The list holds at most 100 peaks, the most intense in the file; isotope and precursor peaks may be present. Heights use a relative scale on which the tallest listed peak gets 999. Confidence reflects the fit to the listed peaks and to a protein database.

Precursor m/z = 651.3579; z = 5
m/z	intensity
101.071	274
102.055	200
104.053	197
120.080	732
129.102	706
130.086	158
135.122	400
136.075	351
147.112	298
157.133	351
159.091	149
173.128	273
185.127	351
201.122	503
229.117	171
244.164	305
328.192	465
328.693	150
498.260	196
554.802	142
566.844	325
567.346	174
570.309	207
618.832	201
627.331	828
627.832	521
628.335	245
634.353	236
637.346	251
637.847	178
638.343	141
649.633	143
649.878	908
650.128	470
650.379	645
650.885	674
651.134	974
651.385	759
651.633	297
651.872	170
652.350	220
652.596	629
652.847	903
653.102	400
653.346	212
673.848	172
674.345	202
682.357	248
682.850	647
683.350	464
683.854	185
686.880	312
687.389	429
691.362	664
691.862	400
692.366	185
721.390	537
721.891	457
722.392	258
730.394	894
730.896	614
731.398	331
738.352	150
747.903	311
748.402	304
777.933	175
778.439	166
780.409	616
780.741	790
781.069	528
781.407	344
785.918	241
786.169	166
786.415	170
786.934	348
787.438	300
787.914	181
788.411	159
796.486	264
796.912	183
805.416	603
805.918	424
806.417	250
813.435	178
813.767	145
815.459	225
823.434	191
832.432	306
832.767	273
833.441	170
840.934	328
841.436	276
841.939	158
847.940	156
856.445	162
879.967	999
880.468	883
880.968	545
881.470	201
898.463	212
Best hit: IASDGLKGRVFEVSLADLQNDEVAFRKFK
Reliability: 0.90
Not ruled out: n/a
Modifications: none | Formula: C146H234N40O44 | Precursor error: +7.0 ppm | Bonds covered: 12 of 28 | Measured neutral mass: 3251.753 Da
Matched peaks: 101.071: imm Q, 102.055: imm E, 120.080: imm F, 129.102: y1-H2O, 130.086: y1-NH3, 147.112: y1, 157.133: a2, 173.128: int(SL-CO), 185.127: b2, 201.122: int(SL), 229.117: int(EV), 244.164: a3, 570.309: y9(2+), 627.331: y10(2+), 627.832: y10(2+)+i, 628.335: y10(2+)+2i, 637.346: b12(2+), 637.847: b12(2+)+i, 638.343: b12(2+)+2i, 682.357: y11-H2O(2+), 682.850: y11-NH3(2+), 683.350: y11-NH3(2+)+i, 683.854: y11-NH3(2+)+2i, 686.880: b13(2+), 691.362: y11(2+), 691.862: y11(2+)+i, 692.366: y11(2+)+2i, 721.390: b14-H2O(2+), 721.891: b14-H2O(2+)+i, 722.392: b14-H2O(2+)+2i, 730.394: b14(2+), 730.896: b14(2+)+i, 731.398: b14(2+)+2i, 747.903: y12(2+), 748.402: y12(2+)+i, 777.933: b15-H2O(2+), 778.439: b15-H2O(2+)+i, 786.934: b15(2+), 787.438: b15(2+)+i, 796.486: y6, 805.416: y13(2+), 805.918: y13(2+)+i, 806.417: y13(2+)+2i, 840.934: y14(2+), 841.436: y14(2+)+i, 841.939: y14(2+)+2i, 879.967: b17(2+), 880.468: b17(2+)+i, 880.968: b17(2+)+2i, 881.470: b17(2+)+3i

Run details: Source organism: Homo sapiens. Digestion: trypsin. Fragmentation: HCD.